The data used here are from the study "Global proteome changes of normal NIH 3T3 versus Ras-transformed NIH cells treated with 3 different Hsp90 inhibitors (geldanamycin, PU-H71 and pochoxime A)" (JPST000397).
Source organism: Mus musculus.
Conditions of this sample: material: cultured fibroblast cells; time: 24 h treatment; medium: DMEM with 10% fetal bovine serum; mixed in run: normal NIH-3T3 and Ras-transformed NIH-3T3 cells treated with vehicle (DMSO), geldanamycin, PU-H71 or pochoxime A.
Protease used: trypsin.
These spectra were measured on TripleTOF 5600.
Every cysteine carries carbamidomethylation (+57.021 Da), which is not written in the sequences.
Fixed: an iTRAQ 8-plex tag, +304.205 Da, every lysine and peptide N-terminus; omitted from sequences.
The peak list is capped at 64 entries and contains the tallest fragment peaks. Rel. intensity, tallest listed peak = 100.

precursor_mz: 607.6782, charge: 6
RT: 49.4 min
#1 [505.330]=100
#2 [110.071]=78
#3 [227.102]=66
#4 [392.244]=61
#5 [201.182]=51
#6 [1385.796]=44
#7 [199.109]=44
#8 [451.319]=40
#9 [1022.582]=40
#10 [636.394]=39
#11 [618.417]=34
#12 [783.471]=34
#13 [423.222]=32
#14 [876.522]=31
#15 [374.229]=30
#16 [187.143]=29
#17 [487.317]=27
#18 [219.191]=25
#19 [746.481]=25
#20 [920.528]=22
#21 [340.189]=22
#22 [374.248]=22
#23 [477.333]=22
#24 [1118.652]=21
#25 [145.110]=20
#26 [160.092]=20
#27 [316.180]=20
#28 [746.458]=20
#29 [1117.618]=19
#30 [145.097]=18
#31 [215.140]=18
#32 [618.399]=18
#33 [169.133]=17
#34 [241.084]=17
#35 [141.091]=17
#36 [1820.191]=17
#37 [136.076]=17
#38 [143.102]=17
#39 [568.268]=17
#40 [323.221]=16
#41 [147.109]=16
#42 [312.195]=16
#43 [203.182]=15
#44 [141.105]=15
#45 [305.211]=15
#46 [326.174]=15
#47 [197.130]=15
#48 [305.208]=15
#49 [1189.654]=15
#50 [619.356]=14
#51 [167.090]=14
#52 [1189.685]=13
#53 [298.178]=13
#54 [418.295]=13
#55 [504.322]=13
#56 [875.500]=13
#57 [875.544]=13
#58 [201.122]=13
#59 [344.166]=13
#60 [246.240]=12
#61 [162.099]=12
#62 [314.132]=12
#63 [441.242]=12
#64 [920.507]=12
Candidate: SIIQEFPEITILTTEVHPVAPTHFGQK
ID confidence: 0.90
Could also be: n/a
Monoisotopic mass: 3640.0126 Da; Explained intensity: 41%; Bond coverage: 12 of 26; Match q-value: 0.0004; Protein match: Uracil phosphoribosyltransferase homolog (Uprt, B1AVZ0); Protein positions: 279-305; Order not shown by the fragments: P7-H17, P18-V19, A20-T22, G25-Q26
Explained peaks:
- 110.071: imm. H
- 305.211: cleaved tag
- 340.189: PEI internal
- 392.244: b1
- 451.319: y1
- 477.333: a2
- 487.317: b2-H2O
- 505.330: b2
- 618.417: b3
- 636.394: y3
- 746.481: b4
- 783.471: y4
- 875.500: b5
- 920.528: y5
- 1022.582: b6
- 1189.654: y8
- 1385.796: y10